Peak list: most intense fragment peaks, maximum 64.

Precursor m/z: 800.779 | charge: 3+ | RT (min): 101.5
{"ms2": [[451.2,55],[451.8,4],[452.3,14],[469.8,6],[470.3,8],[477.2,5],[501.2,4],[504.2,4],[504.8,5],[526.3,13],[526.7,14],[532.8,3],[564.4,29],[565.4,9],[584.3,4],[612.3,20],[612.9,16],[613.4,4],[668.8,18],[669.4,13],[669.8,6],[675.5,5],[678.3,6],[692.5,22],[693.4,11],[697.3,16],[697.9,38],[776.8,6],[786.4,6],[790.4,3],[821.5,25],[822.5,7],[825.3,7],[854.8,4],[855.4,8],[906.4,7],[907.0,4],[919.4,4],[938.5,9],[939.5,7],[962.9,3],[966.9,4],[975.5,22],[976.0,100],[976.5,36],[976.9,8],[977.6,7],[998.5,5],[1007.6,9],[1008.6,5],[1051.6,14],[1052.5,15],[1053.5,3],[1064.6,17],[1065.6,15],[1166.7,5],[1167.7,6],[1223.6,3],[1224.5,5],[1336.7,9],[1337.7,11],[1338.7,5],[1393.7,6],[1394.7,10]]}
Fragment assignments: y1 +K[+304.2071] 451.2, y2 +L 564.4, y3 +Q 692.5, y4 +E 821.5, y5 +W 1007.6, y5^2 504.2, y6 +G 1064.6, y6^2 532.8, b3 +[+304.2071]-NC[+57.0215]V 678.3, b4 +F 825.3, b5 +L 938.5, b6 +I 1051.6, b6^2 526.3, b8 +DG 1223.6, b8^2 612.3, b9 +L 1336.7, b9^2 668.8, b10 +G 1393.7, b10^2 697.3, b11^2 +W 790.4, b14^2 +EQL 976.0, y2 isotope 565.4, y3 isotope 693.4, y4 isotope 822.5, b5 isotope 939.5, y5 isotope 1008.6
First choice: [+304.2071]-NC[+57.0215]VFLIDGLGWEQLK[+304.2071]
Match probability: 0.99
Modified residues: a TMTpro tag on the N-terminus, carbamidomethylation on C2 and a TMTpro tag on K15
Formula: C98[13C]14H176N22[15N]4O29S
Backbone bonds with an ion: 11 of 14
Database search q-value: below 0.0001
Protein match: Alkaline phosphodiesterase I / Nucleotide pyrophosphatase (KY5_5980, A0A291QHG6)
Residues: 57-71
Stretches of unproven order: N1-V3, D7-G8

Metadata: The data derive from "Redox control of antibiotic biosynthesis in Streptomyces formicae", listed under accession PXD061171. Taxon: Streptomyces formicae. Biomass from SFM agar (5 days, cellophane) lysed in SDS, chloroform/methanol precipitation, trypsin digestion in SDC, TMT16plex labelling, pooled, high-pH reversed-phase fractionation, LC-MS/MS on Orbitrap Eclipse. Recorded for this sample: material: whole-cell biomass; medium: SFM agar; time: 5 days growth. The peptides come from proteins digested with trypsin. How were the spectra acquired? On Orbitrap Eclipse, using CID. MS2 resolution: low (0.5 m/z tolerance).